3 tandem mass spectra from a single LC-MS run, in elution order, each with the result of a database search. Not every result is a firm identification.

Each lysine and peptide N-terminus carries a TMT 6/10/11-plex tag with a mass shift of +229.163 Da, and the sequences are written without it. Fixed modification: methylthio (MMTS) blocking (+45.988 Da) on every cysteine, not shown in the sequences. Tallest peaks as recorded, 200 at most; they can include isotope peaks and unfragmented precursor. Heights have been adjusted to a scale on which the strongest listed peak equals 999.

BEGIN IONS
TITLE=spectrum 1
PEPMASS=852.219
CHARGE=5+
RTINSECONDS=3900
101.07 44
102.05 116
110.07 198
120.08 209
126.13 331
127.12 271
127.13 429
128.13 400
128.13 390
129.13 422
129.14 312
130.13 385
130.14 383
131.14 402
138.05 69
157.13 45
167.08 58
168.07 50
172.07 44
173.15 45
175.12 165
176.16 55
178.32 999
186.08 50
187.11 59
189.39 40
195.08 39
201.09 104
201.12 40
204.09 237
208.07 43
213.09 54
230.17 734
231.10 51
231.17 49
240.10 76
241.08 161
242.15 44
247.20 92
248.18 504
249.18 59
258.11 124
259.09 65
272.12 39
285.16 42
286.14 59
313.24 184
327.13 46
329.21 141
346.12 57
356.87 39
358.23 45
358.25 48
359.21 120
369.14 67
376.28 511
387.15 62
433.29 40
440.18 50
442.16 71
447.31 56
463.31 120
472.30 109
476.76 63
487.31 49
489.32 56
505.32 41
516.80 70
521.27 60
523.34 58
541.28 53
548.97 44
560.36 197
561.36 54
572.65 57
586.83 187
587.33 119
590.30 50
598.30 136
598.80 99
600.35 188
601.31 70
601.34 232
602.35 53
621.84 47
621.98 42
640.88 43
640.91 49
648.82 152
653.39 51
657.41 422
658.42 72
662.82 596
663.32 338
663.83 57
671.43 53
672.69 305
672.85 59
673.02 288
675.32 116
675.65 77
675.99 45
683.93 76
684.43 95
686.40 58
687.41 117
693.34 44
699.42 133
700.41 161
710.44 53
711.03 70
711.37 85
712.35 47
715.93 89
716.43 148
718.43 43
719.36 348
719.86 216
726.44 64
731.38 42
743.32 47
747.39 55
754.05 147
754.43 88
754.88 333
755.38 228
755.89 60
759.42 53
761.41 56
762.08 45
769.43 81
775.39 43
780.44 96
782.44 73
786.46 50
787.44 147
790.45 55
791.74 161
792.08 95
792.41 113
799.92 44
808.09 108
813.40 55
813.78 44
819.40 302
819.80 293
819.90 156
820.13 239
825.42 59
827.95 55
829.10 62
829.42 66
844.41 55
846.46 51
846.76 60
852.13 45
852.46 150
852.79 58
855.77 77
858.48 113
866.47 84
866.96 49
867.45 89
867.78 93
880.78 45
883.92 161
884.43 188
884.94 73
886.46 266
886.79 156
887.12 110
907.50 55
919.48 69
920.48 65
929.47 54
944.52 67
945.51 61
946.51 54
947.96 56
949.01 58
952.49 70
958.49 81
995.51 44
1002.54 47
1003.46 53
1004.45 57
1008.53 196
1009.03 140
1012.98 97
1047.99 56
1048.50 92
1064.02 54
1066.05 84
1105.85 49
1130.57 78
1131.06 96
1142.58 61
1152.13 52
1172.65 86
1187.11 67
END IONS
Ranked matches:
  QLSQHEENELAEEQEALAEGLCSM[Oxidation]KLS[Phospho]PPSK picked at isotope +2, highly likely, 90%
  QLSQHEENELAEEQEALAEGLCS[Phospho]M[Oxidation]KLSPPSK picked at isotope +2, less likely, 5%
The peaks do not settle the modification site.
Modified residues: oxidation on M24 and phosphorylation on S27 | Intensity explained: 45% | Protein: MAP kinase-interacting serine/threonine-protein kinase 1 (Mknk1, O08605) | Taxon: Mus musculus | Neutral mass: 4256.059 Da (M+2 peak)
Marked peaks (best match):
- Imm-Q, 101.07
- Imm-E, 102.05
- Imm-H, 110.07
- tag reporter, 126.13
- tag reporter, 127.12
- tag reporter, 127.13
- tag reporter, 128.13
- tag reporter, 128.13
- tag reporter, 129.13
- tag reporter, 129.14
- tag reporter, 130.13
- tag reporter, 130.14
- tag reporter, 131.14
- tag ion, 230.17
- tag ion isotope, 231.17
- AEG-H2O internal, 240.10
- AEG internal, 258.11
- y4++, 329.21
- b1, 358.23
- EEQ-H2O internal, 369.14
- y1, 376.28
- EEQ internal, 387.15
- y2, 463.31
- b6++, 476.76
- b7++, 541.28
- y3, 560.36
- y3 isotope, 561.36
- b8++, 598.30
- b8++ isotope, 598.80
- y4, 657.41
- y4 isotope, 658.42
- b9++, 662.82
- b9++ isotope, 663.32
- b9++ 2nd isotope, 663.83
- b4, 686.40
- b4 isotope, 687.41
- y9-H3PO4++, 715.93
- y9-H3PO4++ isotope, 716.43
- b10++, 719.36
- b10++ isotope, 719.86
- y5-H3PO4, 726.44
- b11++, 754.88
- b11++ isotope, 755.38
- b11++ 2nd isotope, 755.89
- b12++, 819.40
- b12++ isotope, 819.90
- b13++, 883.92
- b13++ isotope, 884.43
- y6-H2O, 919.48
- y6-H2O isotope, 920.48
- b14++, 947.96
- b15-H2O++, 1003.46
- b16++, 1047.99
- b16++ isotope, 1048.50

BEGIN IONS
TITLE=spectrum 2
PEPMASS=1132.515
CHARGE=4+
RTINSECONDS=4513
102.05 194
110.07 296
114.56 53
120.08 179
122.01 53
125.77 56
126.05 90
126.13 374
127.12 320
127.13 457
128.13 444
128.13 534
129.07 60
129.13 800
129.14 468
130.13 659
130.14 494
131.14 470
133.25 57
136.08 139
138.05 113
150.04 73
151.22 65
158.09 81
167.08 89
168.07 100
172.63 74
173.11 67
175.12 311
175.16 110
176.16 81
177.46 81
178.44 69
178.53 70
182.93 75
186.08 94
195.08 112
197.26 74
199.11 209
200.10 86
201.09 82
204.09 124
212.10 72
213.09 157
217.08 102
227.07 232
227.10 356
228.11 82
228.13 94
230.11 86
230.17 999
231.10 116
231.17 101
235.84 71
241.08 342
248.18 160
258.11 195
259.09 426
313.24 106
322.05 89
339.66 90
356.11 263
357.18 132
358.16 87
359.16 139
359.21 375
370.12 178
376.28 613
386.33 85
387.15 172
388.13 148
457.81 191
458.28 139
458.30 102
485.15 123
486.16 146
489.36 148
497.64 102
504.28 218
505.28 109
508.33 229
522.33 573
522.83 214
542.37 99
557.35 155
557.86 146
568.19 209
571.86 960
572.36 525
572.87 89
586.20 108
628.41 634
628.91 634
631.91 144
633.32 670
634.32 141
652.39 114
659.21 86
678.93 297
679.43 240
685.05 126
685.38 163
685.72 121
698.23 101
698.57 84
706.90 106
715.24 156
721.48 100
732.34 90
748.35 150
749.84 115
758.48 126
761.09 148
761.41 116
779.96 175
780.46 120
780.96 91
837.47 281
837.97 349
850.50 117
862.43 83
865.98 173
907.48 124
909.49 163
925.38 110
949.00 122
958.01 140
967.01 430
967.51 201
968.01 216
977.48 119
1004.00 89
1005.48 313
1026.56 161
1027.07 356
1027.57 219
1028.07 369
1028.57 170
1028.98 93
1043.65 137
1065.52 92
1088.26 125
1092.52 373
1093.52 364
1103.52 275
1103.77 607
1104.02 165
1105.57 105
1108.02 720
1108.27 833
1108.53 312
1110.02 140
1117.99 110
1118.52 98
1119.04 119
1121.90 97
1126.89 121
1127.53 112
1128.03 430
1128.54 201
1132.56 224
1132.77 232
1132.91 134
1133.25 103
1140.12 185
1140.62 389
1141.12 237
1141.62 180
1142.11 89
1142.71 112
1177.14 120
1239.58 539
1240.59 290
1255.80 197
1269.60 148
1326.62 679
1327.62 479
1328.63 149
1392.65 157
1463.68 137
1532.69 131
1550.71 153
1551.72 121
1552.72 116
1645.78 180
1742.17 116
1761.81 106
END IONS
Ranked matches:
  EVVKEVITSDDGSDCGDATELDIS[Phospho]HSFSGSLDELSER picked at isotope +1, highly likely, 85%
  EVVKEVITSDDGSDCGDAT[Phospho]ELDISHSFSGSLDELSER picked at isotope +1, less likely, 10%
The peaks do not settle the modification site.
Modified residues: phosphorylation on S24 | Intensity explained: 54% | Neutral mass: 4526.031 Da (M+1 peak)
Marked peaks (best match):
- Imm-E, 102.05
- Imm-H, 110.07
- Imm-F, 120.08
- tag reporter, 126.13
- tag reporter, 127.12
- tag reporter, 127.13
- tag reporter, 128.13
- tag reporter, 128.13
- tag reporter, 129.13
- tag reporter, 129.14
- tag reporter, 130.13
- tag reporter, 130.14
- tag reporter, 131.14
- y1-NH3, 158.09
- y1, 175.12
- TE-H2O internal, 213.09
- SE internal, 217.08
- tag ion, 230.17
- TE internal, 231.10
- tag ion isotope, 231.17
- DCG internal, 322.05
- ELD internal, 358.16
- b1, 359.21
- b4++, 457.81
- b2, 458.28
- b4++ isotope, 458.30
- y4, 504.28
- y4 isotope, 505.28
- b5++, 522.33
- b5++ isotope, 522.83
- b3, 557.35
- b6++, 571.86
- b6++ isotope, 572.36
- b6++ 2nd isotope, 572.87
- b7++, 628.41
- b7++ isotope, 628.91
- y5, 633.32
- y5 isotope, 634.32
- b8++, 678.93
- b8++ isotope, 679.43
- y13++, 732.34
- y6, 748.35
- b10++, 779.96
- b10++ isotope, 780.46
- b10++ 2nd isotope, 780.96
- b11++, 837.47
- b11++ isotope, 837.97
- b12++, 865.98
- b13++, 909.49
- b14-H2O++, 958.01
- b14++, 967.01
- b14++ isotope, 967.51
- b14++ 2nd isotope, 968.01
- y9, 1005.48
- b5, 1043.65
- y10, 1092.52
- y10 isotope, 1093.52
- b17-H2O++, 1118.52
- b17++, 1127.53
- b17++ isotope, 1128.03
- b17++ 2nd isotope, 1128.54
- b6, 1142.71
- y11, 1239.58
- y11 isotope, 1240.59
- b7, 1255.80
- y12, 1326.62
- y12 isotope, 1327.62
- y12 2nd isotope, 1328.63
- y13, 1463.68
- y14-H3PO4, 1532.69
- y15-H3PO4, 1645.78

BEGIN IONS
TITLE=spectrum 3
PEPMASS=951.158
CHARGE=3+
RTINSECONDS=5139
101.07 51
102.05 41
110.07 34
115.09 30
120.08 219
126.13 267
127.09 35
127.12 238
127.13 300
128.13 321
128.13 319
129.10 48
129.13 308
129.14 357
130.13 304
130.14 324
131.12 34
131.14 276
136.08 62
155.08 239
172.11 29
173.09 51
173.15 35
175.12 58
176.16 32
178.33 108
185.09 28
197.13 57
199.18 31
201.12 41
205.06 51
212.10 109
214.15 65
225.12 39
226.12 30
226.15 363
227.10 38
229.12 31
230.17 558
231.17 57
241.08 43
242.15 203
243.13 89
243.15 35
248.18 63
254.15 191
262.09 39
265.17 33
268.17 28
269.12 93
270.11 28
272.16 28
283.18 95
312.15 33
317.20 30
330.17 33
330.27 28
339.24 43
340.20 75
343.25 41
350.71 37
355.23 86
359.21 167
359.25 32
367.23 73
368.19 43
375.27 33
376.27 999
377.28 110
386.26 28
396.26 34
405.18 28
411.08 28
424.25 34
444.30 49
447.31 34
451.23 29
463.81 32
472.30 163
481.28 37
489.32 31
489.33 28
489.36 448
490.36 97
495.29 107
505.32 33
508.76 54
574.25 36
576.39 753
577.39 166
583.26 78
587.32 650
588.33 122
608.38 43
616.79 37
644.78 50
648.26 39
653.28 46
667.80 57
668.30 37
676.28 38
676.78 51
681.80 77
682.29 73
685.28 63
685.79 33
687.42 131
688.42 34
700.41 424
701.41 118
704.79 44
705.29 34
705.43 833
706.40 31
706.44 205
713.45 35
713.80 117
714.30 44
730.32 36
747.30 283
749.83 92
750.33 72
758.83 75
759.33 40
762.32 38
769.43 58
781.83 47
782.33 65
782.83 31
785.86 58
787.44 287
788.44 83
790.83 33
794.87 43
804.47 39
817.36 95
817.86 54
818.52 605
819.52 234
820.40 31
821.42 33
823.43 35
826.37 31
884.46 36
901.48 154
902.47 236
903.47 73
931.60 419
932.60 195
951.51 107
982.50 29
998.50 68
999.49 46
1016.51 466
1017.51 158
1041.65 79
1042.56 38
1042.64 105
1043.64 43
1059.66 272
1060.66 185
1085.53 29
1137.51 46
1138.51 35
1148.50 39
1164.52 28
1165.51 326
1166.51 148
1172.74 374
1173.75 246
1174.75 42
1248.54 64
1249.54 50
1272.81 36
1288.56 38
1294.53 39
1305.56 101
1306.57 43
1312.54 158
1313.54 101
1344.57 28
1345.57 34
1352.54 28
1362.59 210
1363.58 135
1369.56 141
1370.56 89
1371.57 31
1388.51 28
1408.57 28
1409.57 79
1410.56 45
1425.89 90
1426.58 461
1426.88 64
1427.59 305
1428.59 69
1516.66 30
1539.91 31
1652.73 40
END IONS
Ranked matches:
  ELDLSN[Deamidated]NCM[Oxidation]GGPGVLQLLESLK, about even, 60%
  ELDLSNN[Deamidated]CM[Oxidation]GGPGVLQLLESLK, about even, 40%
The peaks do not settle the modification site.
Protein: Ribonuclease inhibitor (Rnh1, Q91VI7) | Taxon: Mus musculus | Neutral mass: 2850.452 Da
Marked peaks (best match):
- Imm-Q, 101.07
- Imm-E, 102.05
- tag reporter, 126.13
- GP-CO internal, 127.09
- tag reporter, 127.12
- tag reporter, 127.13
- tag reporter, 128.13
- tag reporter, 128.13
- tag reporter, 129.13
- tag reporter, 129.14
- tag reporter, 130.13
- tag reporter, 130.14
- tag reporter, 131.14
- GP internal, 155.08
- LS internal, 201.12
- M[Oxidation]G internal, 205.06
- GGP internal, 212.10
- LQ-CO internal, 214.15
- LE-H2O internal, 225.12
- LD internal, 229.12
- tag ion, 230.17
- tag ion isotope, 231.17
- LQ internal, 242.15
- LE internal, 243.13
- LQ internal isotope, 243.15
- PGV internal, 254.15
- M[Oxidation]GG internal, 262.09
- GGPG internal, 269.12
- LES-H2O internal, 312.15
- LES internal, 330.17
- LQL internal, 355.23
- b1, 359.21
- y1-NH3, 359.25
- PGVL internal, 367.23
- y1, 376.27
- y1 isotope, 377.28
- NCM[Oxidation] internal, 411.08
- a2, 444.30
- b2, 472.30
- y2, 489.36
- y2 isotope, 490.36
- PGVLQ internal, 495.29
- y3, 576.39
- y3 isotope, 577.39
- b3, 587.32
- b3 isotope, 588.33
- PGVLQL internal, 608.38
- y4-H2O, 687.42
- y4-H2O isotope, 688.42
- b4, 700.41
- b4 isotope, 701.41
- y4, 705.43
- y4 isotope, 706.44
- y11++, 713.45
- b5-H2O, 769.43
- b5, 787.44
- b5 isotope, 788.44
- y5, 818.52
- y5 isotope, 819.52
- b6-H2O, 884.46
- b6, 902.47
- b6 isotope, 903.47
- y6, 931.60
- y6 isotope, 932.60
- b7-H2O, 998.50
- b7-NH3, 999.49
- b7, 1016.51
- b7 isotope, 1017.51
- y7-H2O, 1041.65
- y7-NH3, 1042.64
- y7-NH3 isotope, 1043.64
- y7, 1059.66
- y7 isotope, 1060.66
- a8, 1137.51
- a8 isotope, 1138.51
- b8, 1165.51
- b8 isotope, 1166.51
- y8, 1172.74
- y8 isotope, 1173.75
- y8 2nd isotope, 1174.75
- b9-CH4SO, 1248.54
- b9-CH4SO isotope, 1249.54
- b9-H2O, 1294.53
- b10-CH4SO, 1305.56
- b10-CH4SO isotope, 1306.57
- b9, 1312.54
- b9 isotope, 1313.54
- b10-NH3, 1352.54
- b11-CH4SO, 1362.59
- b11-CH4SO isotope, 1363.58
- b10, 1369.56
- b10 isotope, 1370.56
- b10 2nd isotope, 1371.57
- b11-H2O, 1408.57
- b11-NH3, 1409.57
- b11-NH3 isotope, 1410.56
- y11, 1425.89
- b11, 1426.58
- y11 isotope, 1426.88
- b11 isotope, 1427.59
- b11 2nd isotope, 1428.59
- b13-CH4SO, 1516.66

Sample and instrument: Sample origin: Mus musculus. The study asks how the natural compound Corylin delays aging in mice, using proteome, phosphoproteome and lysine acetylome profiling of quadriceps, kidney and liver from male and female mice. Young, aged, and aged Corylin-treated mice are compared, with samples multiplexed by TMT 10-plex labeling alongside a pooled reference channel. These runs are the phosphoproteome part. Sample details: strain: C57BL/6J; material: quadriceps muscle; extract: TiO2 phosphopeptide enrichment (acetyl-lysine flow-through); sex: female; mixed groups: young, aged, aged + Corylin, pooled reference. Proteins were digested with trypsin. Run on Orbitrap Fusion Lumos.